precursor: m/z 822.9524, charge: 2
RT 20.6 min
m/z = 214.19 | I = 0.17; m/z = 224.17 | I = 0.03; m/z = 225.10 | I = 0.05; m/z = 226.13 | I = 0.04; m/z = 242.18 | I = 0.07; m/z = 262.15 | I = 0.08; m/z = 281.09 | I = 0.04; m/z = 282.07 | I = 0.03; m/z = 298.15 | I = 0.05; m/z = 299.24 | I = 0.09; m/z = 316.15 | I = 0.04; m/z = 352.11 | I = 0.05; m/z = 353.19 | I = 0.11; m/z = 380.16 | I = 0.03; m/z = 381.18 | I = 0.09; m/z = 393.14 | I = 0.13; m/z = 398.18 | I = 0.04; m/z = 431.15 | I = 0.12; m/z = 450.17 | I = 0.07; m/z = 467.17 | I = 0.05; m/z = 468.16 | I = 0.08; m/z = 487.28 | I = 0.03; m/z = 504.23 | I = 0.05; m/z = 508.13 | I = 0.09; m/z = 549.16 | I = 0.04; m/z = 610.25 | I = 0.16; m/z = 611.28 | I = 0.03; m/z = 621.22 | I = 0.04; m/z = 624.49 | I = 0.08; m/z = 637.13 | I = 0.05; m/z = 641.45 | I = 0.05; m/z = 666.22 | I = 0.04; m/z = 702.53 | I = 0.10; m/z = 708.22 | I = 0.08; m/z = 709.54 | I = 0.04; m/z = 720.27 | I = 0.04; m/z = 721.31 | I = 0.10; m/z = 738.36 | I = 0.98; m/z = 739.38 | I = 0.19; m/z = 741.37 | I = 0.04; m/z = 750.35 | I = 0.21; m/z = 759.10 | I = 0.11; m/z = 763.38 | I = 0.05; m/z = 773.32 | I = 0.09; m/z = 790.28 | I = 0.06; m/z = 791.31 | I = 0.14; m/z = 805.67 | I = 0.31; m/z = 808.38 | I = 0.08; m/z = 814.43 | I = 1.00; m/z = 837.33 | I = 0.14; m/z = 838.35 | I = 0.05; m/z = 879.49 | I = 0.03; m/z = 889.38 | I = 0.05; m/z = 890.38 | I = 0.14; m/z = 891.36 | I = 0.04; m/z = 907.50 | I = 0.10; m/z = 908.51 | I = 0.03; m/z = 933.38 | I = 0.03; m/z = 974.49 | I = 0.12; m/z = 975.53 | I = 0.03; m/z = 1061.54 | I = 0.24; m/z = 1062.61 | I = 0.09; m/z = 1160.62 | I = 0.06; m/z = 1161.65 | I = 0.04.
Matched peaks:
504.23 → y4
641.45 → y5
738.36 → y6
837.33 → y7
974.49 → y8
1061.54 → y9
1160.62 → y10
702.53 → y13^2
759.10 → y14^2
242.18 → b2
299.24 → b3
398.18 → b4
808.38 → b8
907.50 → b9
487.28 → y4-NH3
720.27 → y6-H2O
721.31 → y6-NH3
224.17 → b2-H2O
225.10 → b2-NH3
281.09 → b3-H2O
380.16 → b4-H2O
381.18 → b4-NH3
467.17 → b5-H2O
468.16 → b5-NH3
791.31 → b8-NH3
889.38 → b9-H2O
890.38 → b9-NH3
214.19 → a2
879.49 → a9
739.38 → y6 M+1
838.35 → y7 M+1
891.36 → b9-NH3 M+1
908.51 → b9 M+1
975.53 → y8 M+1
1062.61 → y9 M+1
1161.65 → y10 M+1
Peptide candidates: {"QIGVSVSHVPHSNRK": 0.99}
Precursor error: +2.8 ppm
Share of listed intensity explained: 54%
Backbone bonds with an ion: 11 of 14
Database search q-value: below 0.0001
Protein's organism: Bacillus subtilis
Neutral mass: 1643.890 Da
Order not fixed by the main ion series: S12-K15

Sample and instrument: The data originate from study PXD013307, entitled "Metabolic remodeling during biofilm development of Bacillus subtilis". Species of origin: Bacillus subtilis subsp. subtilis NCIB 3610 = ATCC 6051 = DSM 10. Conditions of this sample: strain: NCIB 3610; material: pellicle biofilm cells; time: 28 h. Digestion of the proteins employed trypsin. Fragmentation: HCD. Fragment tolerance: 0.5 m/z.